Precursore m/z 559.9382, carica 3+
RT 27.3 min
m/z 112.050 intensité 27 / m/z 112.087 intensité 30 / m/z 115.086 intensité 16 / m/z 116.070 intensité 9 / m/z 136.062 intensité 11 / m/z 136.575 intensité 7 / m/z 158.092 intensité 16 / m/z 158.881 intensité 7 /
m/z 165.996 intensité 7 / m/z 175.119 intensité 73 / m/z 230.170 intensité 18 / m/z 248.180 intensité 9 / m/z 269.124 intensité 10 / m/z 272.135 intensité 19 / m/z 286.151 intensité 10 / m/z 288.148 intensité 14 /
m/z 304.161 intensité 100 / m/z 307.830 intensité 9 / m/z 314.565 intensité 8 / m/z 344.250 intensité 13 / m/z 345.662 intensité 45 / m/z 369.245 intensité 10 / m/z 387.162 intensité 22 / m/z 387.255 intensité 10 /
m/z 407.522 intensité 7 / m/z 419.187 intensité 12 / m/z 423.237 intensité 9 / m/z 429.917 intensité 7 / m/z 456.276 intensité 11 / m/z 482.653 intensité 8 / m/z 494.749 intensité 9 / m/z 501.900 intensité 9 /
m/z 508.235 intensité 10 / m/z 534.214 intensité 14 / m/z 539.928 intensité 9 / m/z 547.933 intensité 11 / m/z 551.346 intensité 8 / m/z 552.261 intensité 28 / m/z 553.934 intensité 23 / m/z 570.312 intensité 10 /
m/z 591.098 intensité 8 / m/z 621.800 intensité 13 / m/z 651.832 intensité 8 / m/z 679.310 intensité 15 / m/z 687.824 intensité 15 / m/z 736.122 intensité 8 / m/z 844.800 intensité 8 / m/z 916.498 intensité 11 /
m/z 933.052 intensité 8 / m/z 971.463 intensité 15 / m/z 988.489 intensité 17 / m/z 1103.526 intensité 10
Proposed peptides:
1. [+229.1629]-RSPSSEDDRDER [90%]
Modifications: a TMT 6/10/11-plex tag on the N-terminus
Monoisotopic mass: 1676.7917 Da
Precursor mass error: +0.6 ppm
Matched intensity: 62%
Bond coverage: 5 of 11
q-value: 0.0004
Protein: Katanin p80 WD40 repeat-containing subunit B1 (KATNB1, Q9BVA0)
Residues: 359-370
Order taken from the database: R1-D7
Matched peaks: 175.119 y1; 304.161 y2; 419.187 y3; 288.148 y4++; 345.662 y5++; 988.489 b7; 494.749 b7++; 1103.526 b8; 552.261 b8++; 687.824 b10++; 158.092 y1-NH3; 286.151 y2-H2O; 456.276 b2-NH3; 971.463 b7-NH3; 621.800 b9-NH3++; 679.310 b10-NH3++; 553.934 parent-H2O+++; 272.135 int DR; 387.162 int DDR; 112.087 R-NH3 immonium; 230.170 cleaved tag

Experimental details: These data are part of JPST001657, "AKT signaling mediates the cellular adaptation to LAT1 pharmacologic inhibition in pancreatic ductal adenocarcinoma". Organism of origin: Homo sapiens. Proteins were cut into peptides with trypsin. The measurements were made on Q Exactive.